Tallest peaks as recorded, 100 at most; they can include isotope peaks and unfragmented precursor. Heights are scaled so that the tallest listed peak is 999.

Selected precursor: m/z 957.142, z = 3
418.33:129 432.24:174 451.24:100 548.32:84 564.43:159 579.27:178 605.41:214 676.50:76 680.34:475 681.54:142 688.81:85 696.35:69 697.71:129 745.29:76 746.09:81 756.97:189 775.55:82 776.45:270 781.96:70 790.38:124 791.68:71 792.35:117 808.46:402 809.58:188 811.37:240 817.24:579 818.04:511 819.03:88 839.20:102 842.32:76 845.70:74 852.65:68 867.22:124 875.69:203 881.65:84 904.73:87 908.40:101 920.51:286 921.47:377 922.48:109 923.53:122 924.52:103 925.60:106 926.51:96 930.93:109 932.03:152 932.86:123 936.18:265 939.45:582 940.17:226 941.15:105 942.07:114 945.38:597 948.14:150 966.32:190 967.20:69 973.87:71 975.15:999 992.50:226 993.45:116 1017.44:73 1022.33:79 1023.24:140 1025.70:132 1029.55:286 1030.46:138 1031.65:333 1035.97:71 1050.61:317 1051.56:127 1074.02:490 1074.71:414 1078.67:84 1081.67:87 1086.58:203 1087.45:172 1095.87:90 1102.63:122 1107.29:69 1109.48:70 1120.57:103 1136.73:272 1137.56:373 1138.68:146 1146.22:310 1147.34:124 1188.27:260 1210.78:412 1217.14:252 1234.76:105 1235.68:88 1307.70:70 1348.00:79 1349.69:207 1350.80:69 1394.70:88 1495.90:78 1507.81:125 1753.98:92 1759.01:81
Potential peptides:
1. [TMTpro]-IMQDQSEGNSLQNQALQTFQER (prob. 99%)
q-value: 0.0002
Source protein: Golgin subfamily A member 5 (GOLGA5, Q8TBA6)
Precursor neutral mass: 2868.404 Da
Marked peaks: b15^2 (975.15), b14^2 (939.45), y5 (680.34), b19-H2O^2 (1210.78), y6 (808.46), y7 (921.47), b16^2 (1031.65), b18^2 (1146.22), b5 (920.51), y8 (992.50), b17-H2O^2 (1086.58), b13^2 (875.69), y6 M+1 (809.58), y4 (579.27), y3 (432.24), y16^2 (932.03), b1 (418.33), b11 (1507.81), y6-H2O (790.38), b4 (792.35), y8 M+1 (993.45), y7 M+1 (922.48), y10 (1234.76), y9 (1120.57), y14^2 (839.20), b17^2 (1095.87), y10 M+1 (1235.68), b10 (1394.70), b11-H2O^2 (745.29), y13^2 (781.96), b9 (1307.70)

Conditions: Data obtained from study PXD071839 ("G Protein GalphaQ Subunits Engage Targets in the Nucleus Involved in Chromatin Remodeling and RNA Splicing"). Material from Homo sapiens was analysed. Recorded for this sample: strain: HEK293A; material: cells; extract: streptavidin pulldown of biotinylated proteins; multiplexed conditions: Galphaq(Q209L)-TurboID, Galphaq(wild type)-TurboID, TurboID-CaaX control. Protein digestion was performed with trypsin. The measurements used Orbitrap Fusion as the mass spectrometer and CID for fragmentation. Low-resolution MS/MS; allow 0.5 m/z on fragment masses.